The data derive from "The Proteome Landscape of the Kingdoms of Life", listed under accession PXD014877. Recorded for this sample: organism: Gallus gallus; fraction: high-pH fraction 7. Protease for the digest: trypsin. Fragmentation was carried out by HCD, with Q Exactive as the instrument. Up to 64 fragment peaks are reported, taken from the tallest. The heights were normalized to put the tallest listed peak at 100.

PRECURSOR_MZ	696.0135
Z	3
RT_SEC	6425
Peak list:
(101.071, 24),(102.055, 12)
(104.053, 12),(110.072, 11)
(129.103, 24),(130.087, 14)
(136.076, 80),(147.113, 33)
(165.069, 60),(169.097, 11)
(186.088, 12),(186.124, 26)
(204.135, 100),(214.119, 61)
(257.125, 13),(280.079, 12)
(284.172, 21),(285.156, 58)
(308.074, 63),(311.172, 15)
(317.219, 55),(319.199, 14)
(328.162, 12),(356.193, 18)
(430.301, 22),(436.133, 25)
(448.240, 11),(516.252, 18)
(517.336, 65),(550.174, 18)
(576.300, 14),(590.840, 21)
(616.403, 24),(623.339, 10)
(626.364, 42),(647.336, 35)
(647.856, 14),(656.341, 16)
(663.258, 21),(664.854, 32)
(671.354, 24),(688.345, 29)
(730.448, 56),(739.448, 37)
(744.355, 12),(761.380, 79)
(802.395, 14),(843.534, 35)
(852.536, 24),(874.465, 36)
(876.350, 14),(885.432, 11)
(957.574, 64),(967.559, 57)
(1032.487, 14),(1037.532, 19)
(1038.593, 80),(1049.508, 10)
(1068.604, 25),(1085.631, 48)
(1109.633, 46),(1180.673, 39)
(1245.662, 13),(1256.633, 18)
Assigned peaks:
101.071,a1
102.055,E immonium
104.053,M immonium
129.103,y1-H2O
130.087,y1-NH3
136.076,Y immonium
147.113,y1
319.199,y3
448.240,y4
516.252,b8-H2O 2+
576.300,y5
647.336,y6
671.354,b5-NH3
744.355,y7-NH3
761.380,y7
802.395,b6-NH3
874.465,y8
1032.487,b8-NH3
1037.532,y9
1049.508,b8
Assignment: QFQK[+57.0215]VMTEYLNAQETAK - likely, 70% / [+57.0215]-QFQKVMTEYLNAQETAK - unlikely, 15% / anything else - unlikely, 15%
Protein: Staphylococcal nuclease domain-containing protein 1 (Q90XD9)
Location: 674-690